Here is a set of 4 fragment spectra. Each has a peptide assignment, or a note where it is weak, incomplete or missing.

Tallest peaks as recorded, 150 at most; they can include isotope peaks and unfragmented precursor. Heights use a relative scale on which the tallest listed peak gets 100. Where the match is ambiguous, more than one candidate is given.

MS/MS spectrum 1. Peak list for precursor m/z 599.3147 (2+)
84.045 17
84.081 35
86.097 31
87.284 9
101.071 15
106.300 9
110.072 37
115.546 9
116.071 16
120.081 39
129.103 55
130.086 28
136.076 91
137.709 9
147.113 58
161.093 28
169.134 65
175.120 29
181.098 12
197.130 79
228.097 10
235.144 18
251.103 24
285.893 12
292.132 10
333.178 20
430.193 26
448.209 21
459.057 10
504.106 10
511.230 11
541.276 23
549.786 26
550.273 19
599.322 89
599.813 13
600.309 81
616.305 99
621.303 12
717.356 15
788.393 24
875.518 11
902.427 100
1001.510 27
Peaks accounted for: [(175.120, "y(1)"), (616.305, "y(5)"), (717.356, "y(6)"), (788.393, "y(7)"), (902.427, "y(8)"), (1001.510, "y(9)"), (549.786, "y(10) 2+"), (197.130, "b(2)"), (541.276, "y(10)-NH3 2+"), (169.134, "a(2)"), (599.322, "prec 2+")]
Candidate sequences: {"VPVNATPE(cam)SAR": 0.70}

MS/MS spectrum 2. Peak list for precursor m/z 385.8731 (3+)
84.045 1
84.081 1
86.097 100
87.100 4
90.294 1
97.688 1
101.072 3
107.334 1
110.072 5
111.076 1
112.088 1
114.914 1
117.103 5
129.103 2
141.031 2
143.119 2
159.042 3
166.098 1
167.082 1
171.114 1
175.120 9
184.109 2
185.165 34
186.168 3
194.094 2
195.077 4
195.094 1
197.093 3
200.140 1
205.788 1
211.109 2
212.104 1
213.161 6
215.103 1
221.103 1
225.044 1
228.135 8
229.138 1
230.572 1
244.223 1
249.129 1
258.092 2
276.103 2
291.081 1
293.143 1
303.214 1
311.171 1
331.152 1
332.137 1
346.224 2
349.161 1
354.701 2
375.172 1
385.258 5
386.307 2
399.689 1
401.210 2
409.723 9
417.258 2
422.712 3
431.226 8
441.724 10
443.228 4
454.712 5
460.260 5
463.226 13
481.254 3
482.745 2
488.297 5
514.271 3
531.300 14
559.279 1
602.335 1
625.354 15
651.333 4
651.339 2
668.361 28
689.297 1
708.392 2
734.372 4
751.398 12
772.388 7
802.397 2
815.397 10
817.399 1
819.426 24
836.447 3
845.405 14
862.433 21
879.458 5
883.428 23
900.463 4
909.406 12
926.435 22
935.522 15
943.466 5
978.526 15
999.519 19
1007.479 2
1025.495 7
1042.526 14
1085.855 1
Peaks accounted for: [(175.120, "y(1)"), (346.224, "y(2)"), (460.260, "y(3)"), (531.300, "y(4)"), (668.361, "y(5)"), (815.397, "y(6)"), (1042.526, "y(8)"), (213.161, "b(2)"), (514.271, "y(4)-NH3"), (651.333, "y(5)-NH3"), (751.398, "y(6)-CH4SO"), (399.689, "y(6)-NH3 2+"), (879.458, "y(7)-CH4SO"), (926.435, "y(7)-NH3"), (978.526, "y(8)-CH4SO"), (1025.495, "y(8)-NH3"), (185.165, "a(2)"), (200.140, "internal-VQ-CO"), (228.135, "internal-VQ"), (276.103, "internal-QM(ox)"), (375.172, "internal-VQM(ox)"), (84.045, "imm(Q-NH3)"), (86.097, "imm(L/I)"), (101.072, "imm(Q)"), (110.072, "imm(H)"), (112.088, "imm(R-NH3)"), (87.100, "imm(L/I) isotope"), (111.076, "imm(H) isotope"), (186.168, "a(2) isotope"), (229.138, "internal-VQ isotope")]
Candidate sequences: {"IVQM(ox)HANK(carb)R": 0.85}
PTMs: oxidation on M4 and carbamylation on K8
Formula: C47H82N18O14S
Mass error: -0.3 ppm
Bonds covered: 8 of 8

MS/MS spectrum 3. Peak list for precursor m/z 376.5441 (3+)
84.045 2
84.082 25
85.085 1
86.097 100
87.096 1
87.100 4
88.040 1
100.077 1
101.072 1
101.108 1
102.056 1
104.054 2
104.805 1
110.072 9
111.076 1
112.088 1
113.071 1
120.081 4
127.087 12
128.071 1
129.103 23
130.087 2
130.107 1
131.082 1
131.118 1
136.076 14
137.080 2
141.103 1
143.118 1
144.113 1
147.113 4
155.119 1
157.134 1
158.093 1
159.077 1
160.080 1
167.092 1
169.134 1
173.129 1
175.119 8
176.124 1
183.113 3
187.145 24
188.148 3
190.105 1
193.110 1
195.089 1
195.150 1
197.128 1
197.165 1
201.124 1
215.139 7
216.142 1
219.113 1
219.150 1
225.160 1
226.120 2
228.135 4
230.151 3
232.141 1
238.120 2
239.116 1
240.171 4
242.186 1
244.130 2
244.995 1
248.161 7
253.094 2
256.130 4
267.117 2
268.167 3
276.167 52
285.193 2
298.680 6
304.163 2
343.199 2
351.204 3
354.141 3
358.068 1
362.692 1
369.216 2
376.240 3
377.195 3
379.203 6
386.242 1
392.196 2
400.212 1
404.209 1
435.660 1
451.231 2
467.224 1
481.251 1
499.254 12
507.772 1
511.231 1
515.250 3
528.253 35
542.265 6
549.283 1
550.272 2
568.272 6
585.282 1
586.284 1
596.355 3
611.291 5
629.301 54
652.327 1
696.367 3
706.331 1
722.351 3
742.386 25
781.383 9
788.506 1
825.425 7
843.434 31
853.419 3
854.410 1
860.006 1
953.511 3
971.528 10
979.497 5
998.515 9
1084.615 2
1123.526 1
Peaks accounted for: [(175.119, "y(1)"), (276.167, "y(2)"), (528.253, "y(4)"), (629.301, "y(5)"), (742.386, "y(6)"), (843.434, "y(7)"), (507.772, "y(8) 2+"), (285.193, "b(2)"), (386.242, "b(3)"), (369.216, "b(6) 2+"), (953.511, "b(8)"), (158.093, "y(1)-NH3"), (511.231, "y(4)-NH3"), (611.291, "y(5)-H2O"), (362.692, "y(6)-H2O 2+"), (825.425, "y(7)-H2O"), (499.254, "y(8)-NH3 2+"), (268.167, "b(2)-NH3"), (187.145, "internal-TL-CO"), (197.128, "internal-TL-H2O"), (215.139, "internal-TL"), (239.116, "internal-TH"), (253.094, "internal-HD"), (354.141, "internal-THD"), (467.224, "internal-LTHD"), (86.097, "imm(L/I)"), (88.040, "imm(D)"), (110.072, "imm(H)"), (112.088, "imm(R-NH3)"), (87.100, "imm(L/I) isotope"), (111.076, "imm(H) isotope"), (176.124, "y(1) isotope"), (188.148, "internal-TL-CO isotope"), (216.142, "internal-TL isotope")]
Candidate sequences: {"IK(carb)TLTHDTR": 0.85, "(carb)-IKTLTHDTR": 0.05}
Localization is not certain.
PTMs: carbamylation on K2
Formula: C47H82N16O16
Mass error: +0.9 ppm
Bonds covered: 8 of 8
Protein: Glucosamine-6-phosphate deaminase (nagB, A0A7H8UJ96)
Position in protein: 159-167
Protein's organism: Enterobacter cloacae

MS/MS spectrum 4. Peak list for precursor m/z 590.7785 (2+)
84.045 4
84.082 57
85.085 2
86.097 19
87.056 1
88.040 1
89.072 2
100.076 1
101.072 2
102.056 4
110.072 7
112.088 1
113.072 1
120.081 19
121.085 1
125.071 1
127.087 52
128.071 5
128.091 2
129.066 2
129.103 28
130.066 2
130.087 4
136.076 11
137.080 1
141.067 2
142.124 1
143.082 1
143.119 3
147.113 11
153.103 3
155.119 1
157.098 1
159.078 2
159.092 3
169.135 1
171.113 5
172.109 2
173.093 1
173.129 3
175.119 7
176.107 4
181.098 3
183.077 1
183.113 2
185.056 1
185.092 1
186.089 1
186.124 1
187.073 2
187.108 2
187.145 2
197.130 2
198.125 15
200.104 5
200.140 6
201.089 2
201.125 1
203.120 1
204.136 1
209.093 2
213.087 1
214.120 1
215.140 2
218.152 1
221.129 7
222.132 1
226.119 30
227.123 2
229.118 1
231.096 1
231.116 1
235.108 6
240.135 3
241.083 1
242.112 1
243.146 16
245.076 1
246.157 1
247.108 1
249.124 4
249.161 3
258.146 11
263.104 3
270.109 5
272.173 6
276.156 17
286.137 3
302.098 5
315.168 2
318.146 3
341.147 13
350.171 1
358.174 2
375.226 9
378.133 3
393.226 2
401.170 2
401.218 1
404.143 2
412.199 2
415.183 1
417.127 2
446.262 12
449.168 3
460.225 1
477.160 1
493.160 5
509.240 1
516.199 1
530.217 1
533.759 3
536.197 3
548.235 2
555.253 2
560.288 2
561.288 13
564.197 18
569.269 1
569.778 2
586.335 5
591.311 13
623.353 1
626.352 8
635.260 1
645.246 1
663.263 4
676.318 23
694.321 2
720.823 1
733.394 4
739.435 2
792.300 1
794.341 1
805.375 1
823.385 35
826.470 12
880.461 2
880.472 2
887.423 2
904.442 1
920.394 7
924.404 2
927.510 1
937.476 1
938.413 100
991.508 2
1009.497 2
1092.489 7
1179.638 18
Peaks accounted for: [(147.113, "y(1)"), (276.156, "y(2)"), (375.226, "y(3)"), (446.262, "y(4)"), (561.288, "y(5)"), (676.318, "y(6)"), (823.385, "y(7)"), (412.199, "y(7) 2+"), (938.413, "y(8)"), (243.146, "b(2)"), (358.174, "b(3)"), (129.103, "y(1)-H2O"), (130.087, "y(1)-NH3"), (258.146, "y(2)-H2O"), (805.375, "y(7)-H2O"), (920.394, "y(8)-H2O"), (1092.489, "y(9)-NH3"), (226.119, "b(2)-NH3"), (341.147, "b(3)-NH3"), (143.119, "internal-AV-CO"), (159.078, "internal-DA-CO"), (171.113, "internal-AV"), (187.073, "internal-DA"), (201.125, "internal-VE-CO"), (229.118, "internal-VE"), (235.108, "internal-DF-CO"), (263.104, "internal-DF"), (302.098, "internal-DDA"), (378.133, "internal-DFD"), (401.170, "internal-DDAV"), (415.183, "internal-DAVE"), (449.168, "internal-FDDA"), (493.160, "internal-DFDD"), (84.045, "imm(E-H2O)"), (84.082, "imm(K-NH3)"), (88.040, "imm(D)"), (102.056, "imm(E)"), (120.081, "imm(F)"), (85.085, "imm(K-NH3) isotope"), (121.085, "imm(F) isotope"), (227.123, "b(2)-NH3 isotope")]
Candidate sequences: {"AK(carb)DFDDAVEK": 0.90}
PTMs: carbamylation on K2
Formula: C50H77N13O20
Mass error: +1.4 ppm
Bonds covered: 8 of 9

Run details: Derived from Enterobacter cloacae. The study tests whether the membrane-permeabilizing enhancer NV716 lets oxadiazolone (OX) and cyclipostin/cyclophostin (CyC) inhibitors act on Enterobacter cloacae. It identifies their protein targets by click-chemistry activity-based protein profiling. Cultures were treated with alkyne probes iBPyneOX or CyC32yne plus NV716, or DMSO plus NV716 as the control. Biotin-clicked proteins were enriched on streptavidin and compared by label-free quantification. The peptides come from proteins digested with trypsin. Data acquired on Q Exactive Plus. Processing: isotope clusters collapsed and converted to charge 1; other peaks left as measured.